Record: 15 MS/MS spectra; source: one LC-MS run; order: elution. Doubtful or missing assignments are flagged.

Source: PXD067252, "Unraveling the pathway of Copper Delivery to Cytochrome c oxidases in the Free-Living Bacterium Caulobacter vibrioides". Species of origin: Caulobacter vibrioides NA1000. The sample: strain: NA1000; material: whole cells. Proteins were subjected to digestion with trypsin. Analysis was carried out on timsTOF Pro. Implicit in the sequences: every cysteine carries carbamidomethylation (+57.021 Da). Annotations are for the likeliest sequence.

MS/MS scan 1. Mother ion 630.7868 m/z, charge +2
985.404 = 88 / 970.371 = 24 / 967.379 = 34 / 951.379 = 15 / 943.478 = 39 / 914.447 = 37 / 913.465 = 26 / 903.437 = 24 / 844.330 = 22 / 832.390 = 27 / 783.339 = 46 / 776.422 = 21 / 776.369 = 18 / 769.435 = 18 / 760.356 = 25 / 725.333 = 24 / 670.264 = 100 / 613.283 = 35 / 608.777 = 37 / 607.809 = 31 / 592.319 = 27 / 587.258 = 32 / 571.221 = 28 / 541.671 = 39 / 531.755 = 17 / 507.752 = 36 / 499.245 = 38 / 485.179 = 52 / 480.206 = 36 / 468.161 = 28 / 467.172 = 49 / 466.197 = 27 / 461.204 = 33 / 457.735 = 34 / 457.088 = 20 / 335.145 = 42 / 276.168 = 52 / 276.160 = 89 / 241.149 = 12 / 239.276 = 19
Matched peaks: 276.16 y2 | 485.18 int(HEMS) | 670.26 b6 | 967.38 b9-H2O | 985.40 b9
Possible sequences: {"NHEMSASDIEK": "60%", "something else": "40%"}

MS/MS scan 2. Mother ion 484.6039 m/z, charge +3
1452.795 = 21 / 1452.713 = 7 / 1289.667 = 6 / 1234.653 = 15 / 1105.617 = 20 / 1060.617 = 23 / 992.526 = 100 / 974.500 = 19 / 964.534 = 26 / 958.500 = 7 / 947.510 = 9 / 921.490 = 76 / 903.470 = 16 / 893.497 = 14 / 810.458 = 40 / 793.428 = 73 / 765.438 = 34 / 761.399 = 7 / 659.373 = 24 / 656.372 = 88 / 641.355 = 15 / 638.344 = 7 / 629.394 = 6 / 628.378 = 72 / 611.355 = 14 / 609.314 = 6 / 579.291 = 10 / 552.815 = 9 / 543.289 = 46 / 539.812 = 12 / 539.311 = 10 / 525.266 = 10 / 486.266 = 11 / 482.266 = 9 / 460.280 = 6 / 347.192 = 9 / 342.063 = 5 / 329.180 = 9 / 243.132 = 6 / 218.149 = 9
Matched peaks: 218.15 y2 | 243.13 int(IE) | 329.18 y3-H2O | 347.19 y3 | 460.28 y4 | 486.27 b4 | 543.29 b5 | 609.31 b11-NH3++ | 628.38 a6 | 641.36 y6-H2O | 656.37 b6 | 659.37 y6 | 765.44 a7 | 793.43 b7 | 893.50 a8 | 903.47 b8-H2O | 921.49 b8 | 964.53 a9 | 992.53 b9 | 1105.62 b10 | 1234.65 b11
Possible sequences: {"RLSEGLHQAIEAK": "99%"}
Elemental formula: C62H106N20O20
Bonds covered: 8 of 12
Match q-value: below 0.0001

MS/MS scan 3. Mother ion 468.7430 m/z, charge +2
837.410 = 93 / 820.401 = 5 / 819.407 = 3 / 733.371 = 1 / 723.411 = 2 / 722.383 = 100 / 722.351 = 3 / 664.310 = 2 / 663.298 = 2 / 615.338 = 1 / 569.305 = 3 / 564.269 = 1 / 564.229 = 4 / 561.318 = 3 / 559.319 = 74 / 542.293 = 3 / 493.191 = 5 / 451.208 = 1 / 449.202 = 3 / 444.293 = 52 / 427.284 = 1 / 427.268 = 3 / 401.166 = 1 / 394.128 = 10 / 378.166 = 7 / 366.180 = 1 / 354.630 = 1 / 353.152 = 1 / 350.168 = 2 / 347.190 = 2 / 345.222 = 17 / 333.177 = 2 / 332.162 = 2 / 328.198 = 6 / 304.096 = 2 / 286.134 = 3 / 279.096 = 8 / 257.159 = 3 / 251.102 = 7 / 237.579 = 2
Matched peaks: 251.10 int(DY-CO) | 257.16 y2-NH3 | 279.10 int(DY) | 328.20 y3-NH3 | 345.22 y3 | 350.17 a3 | 378.17 b3 | 394.13 int(DYD) | 427.27 y4-NH3 | 444.29 y4 | 449.20 int(YDVA) | 493.19 b4 | 542.29 y5-NH3 | 559.32 y5 | 663.30 b6 | 722.38 y6 | 819.41 y7-H2O | 837.41 y7
Possible sequences: {"VDYDVAVR": "99%"}
Elemental formula: C41H65N11O14
Bonds covered: 6 of 7
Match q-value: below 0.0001

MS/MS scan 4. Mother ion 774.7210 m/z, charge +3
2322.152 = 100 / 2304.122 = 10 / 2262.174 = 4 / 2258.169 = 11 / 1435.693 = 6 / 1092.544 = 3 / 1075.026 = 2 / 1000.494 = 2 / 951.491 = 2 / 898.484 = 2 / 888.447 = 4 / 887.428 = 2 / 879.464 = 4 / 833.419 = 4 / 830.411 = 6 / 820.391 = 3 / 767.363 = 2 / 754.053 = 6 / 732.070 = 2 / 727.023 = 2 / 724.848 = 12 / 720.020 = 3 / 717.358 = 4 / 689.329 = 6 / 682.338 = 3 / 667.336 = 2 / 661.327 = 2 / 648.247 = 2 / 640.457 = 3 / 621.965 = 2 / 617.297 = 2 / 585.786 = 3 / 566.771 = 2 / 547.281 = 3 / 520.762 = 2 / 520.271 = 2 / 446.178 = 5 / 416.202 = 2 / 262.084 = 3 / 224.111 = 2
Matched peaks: 446.18 b3 | 830.41 b7 | 887.43 b8 | 1092.54 y10 | 1435.69 y13
Possible sequences: {"RCELTGIGPM(ox)VGHNVSHSNIK": "90%"}
Elemental formula: C96H160N32O31S2
Bonds covered: 4 of 20
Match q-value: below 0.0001

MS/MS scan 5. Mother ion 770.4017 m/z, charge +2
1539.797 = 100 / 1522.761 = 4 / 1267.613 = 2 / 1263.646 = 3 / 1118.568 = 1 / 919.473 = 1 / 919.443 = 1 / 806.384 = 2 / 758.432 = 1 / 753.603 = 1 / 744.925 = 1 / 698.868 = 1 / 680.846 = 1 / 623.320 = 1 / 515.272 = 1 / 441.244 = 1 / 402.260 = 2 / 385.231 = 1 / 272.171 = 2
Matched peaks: 385.23 y3-NH3 | 402.26 y3 | 623.32 y10-H2O++ | 806.38 y6-NH3 | 919.47 y7-NH3 | 1118.57 y9-NH3 | 1263.65 y10 | 1539.80 precursor
Possible sequences: {"YIQQAIEYEARR": "60%", "something else": "40%"}

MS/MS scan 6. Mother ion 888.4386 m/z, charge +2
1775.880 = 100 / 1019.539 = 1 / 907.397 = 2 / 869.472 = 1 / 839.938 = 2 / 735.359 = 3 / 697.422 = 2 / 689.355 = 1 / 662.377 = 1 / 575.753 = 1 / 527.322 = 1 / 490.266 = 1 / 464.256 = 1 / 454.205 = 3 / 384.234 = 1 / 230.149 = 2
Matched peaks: 454.21 y8++ | 527.32 b5 | 575.75 y11++ | 697.42 b7 | 735.36 y6 | 869.47 b9 | 907.40 y8
Possible sequences: {"LTIQAVAGDGDSADRMR": "90%"}
Elemental formula: C71H122N24O27S
Bonds covered: 5 of 16
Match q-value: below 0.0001

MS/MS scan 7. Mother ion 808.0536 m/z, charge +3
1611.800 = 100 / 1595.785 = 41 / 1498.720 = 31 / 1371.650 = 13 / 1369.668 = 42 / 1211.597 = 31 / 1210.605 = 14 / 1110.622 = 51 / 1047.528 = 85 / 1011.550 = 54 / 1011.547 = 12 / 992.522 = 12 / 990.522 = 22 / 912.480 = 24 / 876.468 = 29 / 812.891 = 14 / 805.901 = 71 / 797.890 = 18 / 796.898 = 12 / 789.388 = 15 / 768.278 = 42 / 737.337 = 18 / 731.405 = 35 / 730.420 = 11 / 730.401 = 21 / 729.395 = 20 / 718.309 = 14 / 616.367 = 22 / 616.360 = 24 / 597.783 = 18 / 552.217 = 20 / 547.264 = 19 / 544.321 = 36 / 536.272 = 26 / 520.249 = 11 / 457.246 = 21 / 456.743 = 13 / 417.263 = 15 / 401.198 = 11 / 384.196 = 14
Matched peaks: 456.74 b9++ | 552.22 y4 | 768.28 y6 | 912.48 b9 | 1011.55 b10 | 1110.62 b11
Possible sequences: {"ASSNKPEVVVVVESTQSEDDM(ox)R": "60%", "something else": "40%"}

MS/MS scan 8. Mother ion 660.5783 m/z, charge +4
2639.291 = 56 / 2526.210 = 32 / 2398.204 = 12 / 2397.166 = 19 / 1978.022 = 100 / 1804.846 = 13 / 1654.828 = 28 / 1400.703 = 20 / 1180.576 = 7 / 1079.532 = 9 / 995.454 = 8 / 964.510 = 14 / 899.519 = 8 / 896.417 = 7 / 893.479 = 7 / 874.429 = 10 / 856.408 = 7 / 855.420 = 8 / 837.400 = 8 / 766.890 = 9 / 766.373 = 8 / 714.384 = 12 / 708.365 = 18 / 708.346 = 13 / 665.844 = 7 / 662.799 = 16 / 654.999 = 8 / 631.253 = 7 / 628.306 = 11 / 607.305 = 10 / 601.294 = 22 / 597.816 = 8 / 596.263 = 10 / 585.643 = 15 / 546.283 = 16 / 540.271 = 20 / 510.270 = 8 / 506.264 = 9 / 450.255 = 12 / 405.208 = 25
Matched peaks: 405.21 y3 | 506.26 y4 | 540.27 y10++ | 607.31 y5 | 655.00 y18+++ | 708.35 y6 | 766.37 y14++ | 893.48 y8 | 964.51 y9 | 995.45 b8 | 1079.53 y10 | 1400.70 y13 | 2397.17 y21 | 2526.21 y22 | 2639.29 precursor
Possible sequences: {"IEDYRNFGIMAHIDAGKTTTTER": "99%"}
Elemental formula: C113H179N33O38S
Bonds covered: 13 of 22
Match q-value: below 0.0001

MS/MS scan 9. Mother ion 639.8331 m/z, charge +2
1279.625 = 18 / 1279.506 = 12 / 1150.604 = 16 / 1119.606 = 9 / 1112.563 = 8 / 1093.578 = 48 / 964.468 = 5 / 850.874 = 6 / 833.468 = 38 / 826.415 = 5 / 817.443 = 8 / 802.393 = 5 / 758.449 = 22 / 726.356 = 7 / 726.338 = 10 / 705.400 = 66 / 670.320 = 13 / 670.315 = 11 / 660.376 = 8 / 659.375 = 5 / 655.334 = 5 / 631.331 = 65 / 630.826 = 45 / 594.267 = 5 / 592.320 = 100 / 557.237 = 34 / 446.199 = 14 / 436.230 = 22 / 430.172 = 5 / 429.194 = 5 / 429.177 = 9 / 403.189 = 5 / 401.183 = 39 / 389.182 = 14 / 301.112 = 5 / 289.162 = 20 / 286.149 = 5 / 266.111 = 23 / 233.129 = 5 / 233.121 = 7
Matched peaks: 266.11 b3-NH3 | 289.16 y3 | 389.18 int(PYQ) | 429.18 b4-NH3 | 436.23 y4 | 446.20 b4 | 557.24 b5-NH3 | 592.32 y6 | 630.83 precursor-H2O++ | 631.33 precursor-H2O++ isotope | 670.32 b6-NH3 | 705.40 y7 | 726.36 b7-H2O | 826.42 b8-NH3 | 833.47 y8 | 1093.58 y10 | 1150.60 y11
Possible sequences: {"QGPYQLGVFGGR": "99%"}
Elemental formula: C58H87N17O16
Bonds covered: 7 of 11
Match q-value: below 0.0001

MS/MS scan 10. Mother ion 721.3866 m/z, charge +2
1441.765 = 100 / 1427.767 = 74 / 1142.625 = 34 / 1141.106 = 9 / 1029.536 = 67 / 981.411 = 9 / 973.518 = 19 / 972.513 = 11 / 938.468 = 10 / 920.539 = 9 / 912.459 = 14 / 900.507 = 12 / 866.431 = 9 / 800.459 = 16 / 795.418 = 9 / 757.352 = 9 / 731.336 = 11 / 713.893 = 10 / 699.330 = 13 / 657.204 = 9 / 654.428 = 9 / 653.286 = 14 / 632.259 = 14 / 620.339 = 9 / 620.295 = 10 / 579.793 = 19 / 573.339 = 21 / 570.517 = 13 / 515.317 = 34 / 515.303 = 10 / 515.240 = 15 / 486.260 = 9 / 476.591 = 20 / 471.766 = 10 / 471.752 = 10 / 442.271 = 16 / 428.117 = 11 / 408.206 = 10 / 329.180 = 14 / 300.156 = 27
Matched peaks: 300.16 b3 | 573.34 y5 | 699.33 b8 | 800.46 y8 | 972.51 y10 | 1029.54 y11 | 1142.63 y12 | 1441.77 precursor
Possible sequences: {"IGELGGDGGLIAVDR": "90%"}
Elemental formula: C61H104N18O22
Bonds covered: 6 of 14
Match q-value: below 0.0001

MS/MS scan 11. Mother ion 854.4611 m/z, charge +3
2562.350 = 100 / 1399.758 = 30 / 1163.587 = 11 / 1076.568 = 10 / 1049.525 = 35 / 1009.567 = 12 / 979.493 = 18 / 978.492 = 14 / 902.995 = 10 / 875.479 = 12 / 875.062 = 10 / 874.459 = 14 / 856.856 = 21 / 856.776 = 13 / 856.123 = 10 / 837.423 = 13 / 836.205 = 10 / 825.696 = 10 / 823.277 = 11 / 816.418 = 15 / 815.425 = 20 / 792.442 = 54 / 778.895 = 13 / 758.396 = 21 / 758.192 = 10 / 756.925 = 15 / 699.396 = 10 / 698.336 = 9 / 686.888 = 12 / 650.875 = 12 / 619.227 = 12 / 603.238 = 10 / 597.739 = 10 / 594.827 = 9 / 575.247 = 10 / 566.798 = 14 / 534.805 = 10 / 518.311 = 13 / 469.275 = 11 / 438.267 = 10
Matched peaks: 566.80 b11++ | 756.93 b15++ | 792.44 b16++ | 815.43 y9 | 978.49 y10 | 1049.53 y11 | 1399.76 b14
Possible sequences: {"LGDKGDKLFTGPVAIAYGPDAVSAAK": "60%", "something else": "40%"}

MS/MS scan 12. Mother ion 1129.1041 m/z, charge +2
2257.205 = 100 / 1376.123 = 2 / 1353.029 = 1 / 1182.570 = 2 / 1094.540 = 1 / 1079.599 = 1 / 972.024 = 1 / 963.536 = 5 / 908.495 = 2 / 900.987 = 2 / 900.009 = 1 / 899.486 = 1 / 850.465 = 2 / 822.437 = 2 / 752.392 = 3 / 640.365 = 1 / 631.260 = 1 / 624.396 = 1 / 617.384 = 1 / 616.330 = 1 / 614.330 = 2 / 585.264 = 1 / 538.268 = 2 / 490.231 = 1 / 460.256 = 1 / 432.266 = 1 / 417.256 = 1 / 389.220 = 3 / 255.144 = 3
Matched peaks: 389.22 b4 | 460.26 b5 | 614.33 b7 | 822.44 y14++ | 850.47 b9 | 899.49 y16++ | 908.50 y7 | 963.54 b10 | 1094.54 y9 | 2257.21 precursor
Possible sequences: {"AFVAAPGHVLISADYSQIELR": "90%"}
Elemental formula: C103H161N27O30
Bonds covered: 7 of 20
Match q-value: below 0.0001

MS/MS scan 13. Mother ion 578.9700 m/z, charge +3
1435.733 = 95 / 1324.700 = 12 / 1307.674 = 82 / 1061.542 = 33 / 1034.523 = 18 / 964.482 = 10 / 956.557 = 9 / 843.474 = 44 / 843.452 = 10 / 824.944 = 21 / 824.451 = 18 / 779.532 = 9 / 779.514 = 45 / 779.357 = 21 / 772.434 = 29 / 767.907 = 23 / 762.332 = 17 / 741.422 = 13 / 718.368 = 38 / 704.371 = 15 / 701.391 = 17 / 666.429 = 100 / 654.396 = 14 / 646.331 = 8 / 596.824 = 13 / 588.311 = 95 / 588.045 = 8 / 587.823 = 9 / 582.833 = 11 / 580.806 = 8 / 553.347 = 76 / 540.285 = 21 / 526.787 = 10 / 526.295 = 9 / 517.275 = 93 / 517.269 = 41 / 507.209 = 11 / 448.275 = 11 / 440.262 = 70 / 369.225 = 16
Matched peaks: 517.28 y5 | 588.31 y6 | 701.39 y7 | 762.33 b7-NH3 | 772.43 y8 | 779.36 b7 | 843.47 y9 | 956.56 y10 | 1034.52 b10
Possible sequences: {"GTYTENLIAAIAPSTGR": "90%"}
Elemental formula: C75H123N21O26
Bonds covered: 6 of 16
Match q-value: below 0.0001
Probably co-isolated: RVDAVISHNSIDQVILIAPPR [z=4] - 369.23 y3 | 440.26 y4 | 553.35 y5 | 654.40 b6 | 666.43 y6 | 779.51 y7 | 1307.67 b12 | 1435.73 b13

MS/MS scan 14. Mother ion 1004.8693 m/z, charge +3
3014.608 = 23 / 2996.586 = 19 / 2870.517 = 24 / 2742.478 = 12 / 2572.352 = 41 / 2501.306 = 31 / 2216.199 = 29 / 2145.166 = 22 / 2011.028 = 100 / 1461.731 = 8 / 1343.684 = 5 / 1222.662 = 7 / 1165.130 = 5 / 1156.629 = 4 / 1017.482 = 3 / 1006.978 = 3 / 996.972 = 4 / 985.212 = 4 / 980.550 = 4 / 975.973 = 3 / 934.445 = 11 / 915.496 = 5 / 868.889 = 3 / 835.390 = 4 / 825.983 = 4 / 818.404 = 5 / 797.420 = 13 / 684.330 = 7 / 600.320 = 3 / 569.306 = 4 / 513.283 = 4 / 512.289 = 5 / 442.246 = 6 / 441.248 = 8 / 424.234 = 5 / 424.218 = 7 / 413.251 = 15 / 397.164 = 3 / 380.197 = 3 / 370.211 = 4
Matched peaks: 370.21 int(AQGL) | 413.25 a5 | 424.22 b5-NH3 | 441.25 b5 | 512.29 b6 | 569.31 b7 | 684.33 b8 | 797.42 b9 | 1156.63 y22-NH3++ | 1165.13 y22++ | 1222.66 y23++ | 2145.17 y20 | 2216.20 y21 | 2501.31 y24 | 2572.35 y25 | 2742.48 y27 | 2870.52 y28
Possible sequences: {"AAQGLAGDLASTTLLATDKPVLM(ox)APAMNVR": "70%", "AAQGLAGDLASTTLLATDKPVLMAPAM(ox)NVR": "20%"}
The site of the modification is ambiguous.

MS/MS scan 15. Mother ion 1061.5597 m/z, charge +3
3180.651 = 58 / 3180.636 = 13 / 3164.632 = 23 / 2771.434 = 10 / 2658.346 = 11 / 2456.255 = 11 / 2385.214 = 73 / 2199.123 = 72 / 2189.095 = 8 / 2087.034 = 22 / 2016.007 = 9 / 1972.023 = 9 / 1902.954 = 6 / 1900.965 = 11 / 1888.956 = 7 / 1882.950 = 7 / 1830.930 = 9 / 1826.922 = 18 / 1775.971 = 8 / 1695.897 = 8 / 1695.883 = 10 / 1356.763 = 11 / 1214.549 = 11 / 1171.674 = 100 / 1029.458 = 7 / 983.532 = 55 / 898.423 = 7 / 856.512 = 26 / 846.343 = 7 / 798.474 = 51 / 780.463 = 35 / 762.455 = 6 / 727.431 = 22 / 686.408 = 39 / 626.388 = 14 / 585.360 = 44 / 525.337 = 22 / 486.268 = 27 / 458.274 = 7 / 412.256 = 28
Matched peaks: 412.26 b5 | 486.27 int(PFAGL) | 525.34 b6 | 585.36 y5 | 626.39 b7 | 686.41 y6 | 727.43 b8 | 780.46 b9-H2O | 798.47 b9 | 856.51 y8 | 1171.67 y11 | 1356.76 y13 | 1695.90 b18 | 1826.92 b19 | 1888.96 y18 | 2189.10 y21 | 2385.21 y23 | 2456.26 y24 | 2658.35 y26 | 2771.43 y27
Possible sequences: {"AGALVITTAPVTAQGTDQMGQPFAGLTPDIIK": "90%"}
Elemental formula: C141H232N36O45S
Bonds covered: 13 of 31
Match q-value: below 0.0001